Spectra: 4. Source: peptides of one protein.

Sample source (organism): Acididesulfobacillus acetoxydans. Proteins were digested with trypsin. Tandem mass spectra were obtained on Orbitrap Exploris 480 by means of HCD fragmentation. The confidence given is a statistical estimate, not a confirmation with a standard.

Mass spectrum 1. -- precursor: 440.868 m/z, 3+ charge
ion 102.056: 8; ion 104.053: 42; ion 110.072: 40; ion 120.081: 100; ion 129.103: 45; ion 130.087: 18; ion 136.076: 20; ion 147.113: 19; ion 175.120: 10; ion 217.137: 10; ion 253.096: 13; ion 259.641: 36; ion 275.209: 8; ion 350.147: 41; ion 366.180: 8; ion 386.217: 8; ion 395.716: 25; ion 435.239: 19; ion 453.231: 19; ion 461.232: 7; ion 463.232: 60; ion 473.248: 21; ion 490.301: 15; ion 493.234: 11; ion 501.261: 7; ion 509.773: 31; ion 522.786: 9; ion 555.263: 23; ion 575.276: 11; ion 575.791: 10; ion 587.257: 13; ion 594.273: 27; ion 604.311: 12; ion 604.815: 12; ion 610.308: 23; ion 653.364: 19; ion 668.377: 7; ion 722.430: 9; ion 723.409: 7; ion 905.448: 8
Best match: FGMDM(ox)IHSPNR (confidence 90%) / FGM(ox)DMIHSPNR (confidence 10%)
The site of the modification is ambiguous.
Peak assignments for the leading candidate: 175.120: y1; 386.217: y3; 473.248: y4; 610.308: y5; 493.234: y8++; 587.257: y10++; 461.232: y8-CH4SO++; 555.263: y10-CH4SO++; 435.239: int. IHSP; 104.053: imm. M; 110.072: imm. H; 120.081: imm. F

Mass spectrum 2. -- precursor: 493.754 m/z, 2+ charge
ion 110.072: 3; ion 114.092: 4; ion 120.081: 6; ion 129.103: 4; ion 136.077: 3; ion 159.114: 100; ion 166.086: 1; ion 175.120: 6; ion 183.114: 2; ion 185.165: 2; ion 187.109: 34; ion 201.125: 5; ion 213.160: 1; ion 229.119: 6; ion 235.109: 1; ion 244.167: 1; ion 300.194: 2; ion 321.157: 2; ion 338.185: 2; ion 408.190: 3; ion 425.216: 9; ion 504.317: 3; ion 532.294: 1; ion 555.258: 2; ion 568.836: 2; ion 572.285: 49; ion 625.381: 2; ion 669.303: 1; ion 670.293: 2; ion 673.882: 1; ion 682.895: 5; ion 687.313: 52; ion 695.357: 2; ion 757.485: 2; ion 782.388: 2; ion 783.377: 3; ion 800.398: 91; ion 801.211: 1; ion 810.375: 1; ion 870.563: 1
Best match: SVLDFSYR (confidence 99%)
Peak assignments: 175.120: y1; 338.185: y2; 425.216: y3; 572.285: y4; 687.313: y5; 800.398: y6; 187.109: b2; 300.194: b3; 321.157: y2-NH3; 408.190: y3-NH3; 555.258: y4-NH3; 669.303: y5-H2O; 782.388: y6-H2O; 783.377: y6-NH3; 159.114: a2; 185.165: int. VL-CO; 201.125: int. LD-CO; 213.160: int. VL; 229.119: int. LD; 235.109: int. FS; 120.081: imm. F; 136.077: imm. Y

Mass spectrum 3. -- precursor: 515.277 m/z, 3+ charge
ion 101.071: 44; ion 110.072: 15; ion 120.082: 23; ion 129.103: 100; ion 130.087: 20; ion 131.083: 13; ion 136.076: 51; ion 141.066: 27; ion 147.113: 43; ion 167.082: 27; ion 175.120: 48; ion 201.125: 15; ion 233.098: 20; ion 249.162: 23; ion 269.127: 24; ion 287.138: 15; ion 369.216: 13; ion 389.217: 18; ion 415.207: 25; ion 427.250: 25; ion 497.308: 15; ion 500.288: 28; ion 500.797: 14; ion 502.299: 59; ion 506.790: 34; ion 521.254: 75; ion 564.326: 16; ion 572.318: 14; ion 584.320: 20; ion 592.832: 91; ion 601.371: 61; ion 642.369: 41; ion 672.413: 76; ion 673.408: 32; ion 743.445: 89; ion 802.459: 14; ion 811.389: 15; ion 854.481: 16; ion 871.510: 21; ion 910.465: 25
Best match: EMVGQGRPWEVKK (confidence 99%)
Peak assignments: 147.113: y1; 500.288: y8++; 564.326: y9++; 592.832: y10++; 642.369: y11++; 521.254: b9++; 129.103: y1-H2O; 130.087: y1-NH3; 584.320: y10-NH3++; 233.098: a2; 101.071: imm. Q
Looks chimeric with: GTQAAVLVDR (2+), giving 175.120: y1; 287.138: b3; 389.217: y3; 502.299: y4; 601.371: y5; 743.445: y7; 871.510: y8

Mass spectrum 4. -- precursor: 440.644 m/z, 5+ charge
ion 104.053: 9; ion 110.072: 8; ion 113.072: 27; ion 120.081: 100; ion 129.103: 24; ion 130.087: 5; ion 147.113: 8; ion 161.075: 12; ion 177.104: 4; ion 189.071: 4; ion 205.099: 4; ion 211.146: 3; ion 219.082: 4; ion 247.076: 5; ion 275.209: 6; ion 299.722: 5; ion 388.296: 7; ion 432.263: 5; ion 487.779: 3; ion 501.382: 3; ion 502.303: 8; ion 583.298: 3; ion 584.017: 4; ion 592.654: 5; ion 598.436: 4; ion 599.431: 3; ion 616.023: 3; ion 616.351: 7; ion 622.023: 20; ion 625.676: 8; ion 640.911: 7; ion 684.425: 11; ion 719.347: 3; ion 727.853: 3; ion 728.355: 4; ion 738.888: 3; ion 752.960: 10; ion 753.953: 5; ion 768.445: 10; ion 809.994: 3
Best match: FGMDMIHSPNRLTTPLIKK (confidence 99%)
Peak assignments: 147.113: y1; 275.209: y2; 388.296: y3; 501.382: y4; 598.436: y5; 299.722: y5++; 640.911: y11++; 684.425: y12++; 752.960: y13++; 502.303: y13+++; 622.023: y16+++; 205.099: b2; 129.103: y1-H2O; 130.087: y1-NH3; 177.104: a2; 161.075: int. GM-CO; 189.071: int. GM; 211.146: int. PL; 219.082: int. MD-CO; 247.076: int. MD; 104.053: imm. M; 110.072: imm. H; 120.081: imm. F

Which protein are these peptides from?
NADH-quinone oxidoreductase subunit G 2 (DEACI_0614, A0A8S0VWC8).

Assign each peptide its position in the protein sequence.
SVLDFSYR (166-173), EMVGQGRPWEVKK (211-223), FGMDMIHSPNR (268-278), FGMDMIHSPNRLTTPLIKK (268-286).

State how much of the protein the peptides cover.
Out of 353 residues, 40; that is 11%.